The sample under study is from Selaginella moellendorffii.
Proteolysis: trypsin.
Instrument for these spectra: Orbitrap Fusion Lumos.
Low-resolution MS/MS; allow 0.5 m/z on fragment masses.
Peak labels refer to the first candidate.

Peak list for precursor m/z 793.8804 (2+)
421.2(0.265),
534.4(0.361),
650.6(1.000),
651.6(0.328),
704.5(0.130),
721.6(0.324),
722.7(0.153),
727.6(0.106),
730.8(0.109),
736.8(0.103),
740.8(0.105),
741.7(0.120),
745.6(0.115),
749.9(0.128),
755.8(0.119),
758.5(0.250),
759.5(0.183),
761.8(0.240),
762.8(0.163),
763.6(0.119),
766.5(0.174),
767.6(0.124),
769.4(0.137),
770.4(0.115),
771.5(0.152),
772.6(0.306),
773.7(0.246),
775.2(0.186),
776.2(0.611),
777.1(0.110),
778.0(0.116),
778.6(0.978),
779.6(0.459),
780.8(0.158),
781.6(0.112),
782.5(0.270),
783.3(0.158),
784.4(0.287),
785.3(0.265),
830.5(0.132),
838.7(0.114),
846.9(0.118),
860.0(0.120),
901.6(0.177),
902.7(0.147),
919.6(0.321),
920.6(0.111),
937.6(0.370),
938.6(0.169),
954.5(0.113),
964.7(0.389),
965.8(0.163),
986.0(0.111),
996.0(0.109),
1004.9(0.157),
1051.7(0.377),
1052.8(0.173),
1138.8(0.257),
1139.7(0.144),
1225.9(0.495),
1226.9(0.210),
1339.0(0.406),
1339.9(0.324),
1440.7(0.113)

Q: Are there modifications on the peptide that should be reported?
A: Yes, namely oxidation on M2.

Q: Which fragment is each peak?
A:
y6: 650.6
y7: 721.6
y8: 778.6
y9: 964.7
y10: 1051.7
y11: 1138.8
y12: 1225.9
y13: 1339.0
b9: 937.6
b9-H2O: 919.6
y6 M+1: 651.6
y7 M+1: 722.7
y8 M+1: 779.6
b9-H2O M+1: 920.6
b9 M+1: 938.6
y9 M+1: 965.8
y10 M+1: 1052.8
y11 M+1: 1139.7
y12 M+1: 1226.9

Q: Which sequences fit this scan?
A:
* TM(ox)ISSSWGAPSAFTK (0.99)

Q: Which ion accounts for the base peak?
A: m/z 650.6 is labelled y6, which refers to the last 6 residues (PSAFTK), charge 1+.